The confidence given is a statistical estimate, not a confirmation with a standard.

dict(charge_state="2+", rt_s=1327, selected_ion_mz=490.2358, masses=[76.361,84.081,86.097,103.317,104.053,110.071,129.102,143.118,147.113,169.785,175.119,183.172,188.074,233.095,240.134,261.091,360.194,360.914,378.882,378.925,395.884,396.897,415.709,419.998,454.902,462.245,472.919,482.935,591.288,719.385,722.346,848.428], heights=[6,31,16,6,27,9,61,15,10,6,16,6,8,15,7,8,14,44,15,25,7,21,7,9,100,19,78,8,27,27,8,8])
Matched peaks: 84.081 (immonium K-NH3) | 104.053 (immonium M) | 175.119 (y1) | 233.095 (a2) | 261.091 (b2) | 360.194 (y5++) | 415.709 (y6-H2O++) | 462.245 (y3) | 591.288 (y4) | 719.385 (y5) | 848.428 (y6)
Interpretation: MEKETWR, 0.99
Elemental formula: C42H66N12O13S
Error: -2.3 ppm
Share of listed intensity explained: 30%
Precursor neutral mass: 978.457 Da
Order not shown by the fragments: T5-W6

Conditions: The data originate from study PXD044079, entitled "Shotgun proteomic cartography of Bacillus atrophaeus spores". Taxon: Bacillus atrophaeus ATCC 9372. Sample details: strain: ATCC 9372; material: spores; extract: SDS-PAGE single band, trypsin digest. Digest: trypsin. Acquired on Q Exactive HF.